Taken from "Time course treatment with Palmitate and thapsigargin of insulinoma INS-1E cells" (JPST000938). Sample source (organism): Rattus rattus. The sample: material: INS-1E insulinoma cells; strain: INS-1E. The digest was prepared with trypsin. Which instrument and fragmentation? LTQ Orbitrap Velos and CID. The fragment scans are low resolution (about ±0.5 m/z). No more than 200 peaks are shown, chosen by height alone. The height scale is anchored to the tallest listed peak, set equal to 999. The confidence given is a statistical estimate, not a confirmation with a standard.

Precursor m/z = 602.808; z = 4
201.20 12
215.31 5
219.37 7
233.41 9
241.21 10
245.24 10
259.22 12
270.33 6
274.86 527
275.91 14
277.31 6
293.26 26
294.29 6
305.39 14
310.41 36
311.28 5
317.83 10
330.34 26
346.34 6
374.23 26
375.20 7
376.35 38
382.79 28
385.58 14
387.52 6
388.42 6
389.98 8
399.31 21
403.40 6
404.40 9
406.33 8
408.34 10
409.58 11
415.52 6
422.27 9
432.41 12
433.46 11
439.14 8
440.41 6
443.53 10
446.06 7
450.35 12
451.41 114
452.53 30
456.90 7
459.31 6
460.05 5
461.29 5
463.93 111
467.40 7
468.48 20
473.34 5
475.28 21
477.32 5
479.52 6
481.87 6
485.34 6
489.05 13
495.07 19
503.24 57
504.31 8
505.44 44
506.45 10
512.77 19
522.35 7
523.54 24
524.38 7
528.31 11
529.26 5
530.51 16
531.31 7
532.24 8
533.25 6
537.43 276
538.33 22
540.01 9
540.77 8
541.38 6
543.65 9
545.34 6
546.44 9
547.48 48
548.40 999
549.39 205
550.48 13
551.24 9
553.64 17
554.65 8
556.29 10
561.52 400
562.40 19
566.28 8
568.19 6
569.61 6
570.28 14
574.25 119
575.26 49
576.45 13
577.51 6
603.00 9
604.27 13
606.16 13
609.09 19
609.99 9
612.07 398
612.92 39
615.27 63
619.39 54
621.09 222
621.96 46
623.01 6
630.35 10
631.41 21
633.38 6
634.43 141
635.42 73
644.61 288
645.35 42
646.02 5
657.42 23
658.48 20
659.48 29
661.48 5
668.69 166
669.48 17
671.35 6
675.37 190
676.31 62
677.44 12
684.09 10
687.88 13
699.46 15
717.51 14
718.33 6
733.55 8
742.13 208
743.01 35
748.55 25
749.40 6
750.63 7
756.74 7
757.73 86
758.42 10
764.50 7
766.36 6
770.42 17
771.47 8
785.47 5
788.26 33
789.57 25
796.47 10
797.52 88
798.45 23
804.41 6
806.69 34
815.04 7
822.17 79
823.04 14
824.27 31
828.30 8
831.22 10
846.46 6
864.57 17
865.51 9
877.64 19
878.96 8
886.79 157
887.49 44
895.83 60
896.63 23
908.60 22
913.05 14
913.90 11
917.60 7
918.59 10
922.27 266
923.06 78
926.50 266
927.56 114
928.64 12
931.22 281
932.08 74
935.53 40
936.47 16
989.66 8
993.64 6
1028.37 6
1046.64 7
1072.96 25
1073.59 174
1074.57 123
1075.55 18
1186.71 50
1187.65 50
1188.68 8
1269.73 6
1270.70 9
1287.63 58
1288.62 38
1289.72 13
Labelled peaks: 451.41: y(1) +K(+304.21); 548.40: y(2) +P; 274.86: y(2)^2; 619.39: y(3) +A; 310.41: y(3)^2; 748.55: y(4) +E; 561.52: y(7)^2 +PM(+15.99)E; 612.07: y(8)^2 +T; 668.69: y(9)^2 +L; 742.13: y(10)^2 +F; 806.69: y(11)^2 +E; 376.35: b(1) +(+304.21)-A; 505.44: b(2) +E; 634.43: b(3) +E; 926.50: b(5) +YE; 463.93: b(5)^2; 1073.59: b(6) +F; 537.43: b(6)^2; 1186.71: b(7) +L; 1287.63: b(8) +T; 644.61: b(8)^2; 931.22: b(13)^2; 659.48: y(9)-18^2; 908.60: b(5)-18; 757.73: b(10)-18^2; 922.27: b(13)-18^2; 797.52: b(4) or y(11)-18^2; 452.53: y(1) isotope; 506.45: b(2) isotope; 549.39: y(2) isotope; 749.40: y(4) isotope; 927.56: b(5) isotope; 1074.57: b(6) isotope; 1288.62: b(8) isotope
Candidate: (+304.21)-AEEYEFLTPM(+15.99)EEAPK(+304.21) 99%
Modified residues: an iTRAQ 8-plex tag on the N-terminus, oxidation on M10 and an iTRAQ 8-plex tag on K15 | Molecular formula: C94[13C]14H166N22[15N]2O35S | Monoisotopic mass: 2407.2079 Da | Bond coverage: 12 of 14 | Protein match: Rho GDP-dissociation inhibitor 1 (Arhgdia, Q5XI73) | Position in protein: 153-167 | Order not fixed by the main ion series: P9-E11